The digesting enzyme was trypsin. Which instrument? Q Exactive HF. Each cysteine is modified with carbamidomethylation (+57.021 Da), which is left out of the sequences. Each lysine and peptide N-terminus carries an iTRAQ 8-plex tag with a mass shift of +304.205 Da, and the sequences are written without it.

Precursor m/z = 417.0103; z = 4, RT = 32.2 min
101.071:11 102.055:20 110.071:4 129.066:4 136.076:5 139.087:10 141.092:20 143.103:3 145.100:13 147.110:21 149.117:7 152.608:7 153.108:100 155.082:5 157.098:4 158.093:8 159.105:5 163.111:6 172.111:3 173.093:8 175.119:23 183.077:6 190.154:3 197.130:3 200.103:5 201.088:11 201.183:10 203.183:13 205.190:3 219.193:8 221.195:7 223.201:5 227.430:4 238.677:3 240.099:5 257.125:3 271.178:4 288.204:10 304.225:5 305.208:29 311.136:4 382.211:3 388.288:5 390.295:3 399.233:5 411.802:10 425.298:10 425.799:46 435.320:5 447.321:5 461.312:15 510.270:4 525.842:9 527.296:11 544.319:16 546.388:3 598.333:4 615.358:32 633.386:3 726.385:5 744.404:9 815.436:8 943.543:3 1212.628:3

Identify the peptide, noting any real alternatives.
LKAEAQQLR
Est. probability: 99%
Other contenders: none

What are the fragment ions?
ion	m/z
imm. Q	101.07
imm. E	102.06
y_1-NH3	158.09
y_1	175.12
y_2-NH3	271.18
y_2	288.20
a_1	390.30
y_3-NH3	399.23
b_2^2+	425.80
b_4^2+	525.84
y_4-NH3	527.30
y_4	544.32
y_5-NH3	598.33
y_5	615.36
int KAE	633.39
y_6-H2O	726.39
y_6	744.40
y_7	815.44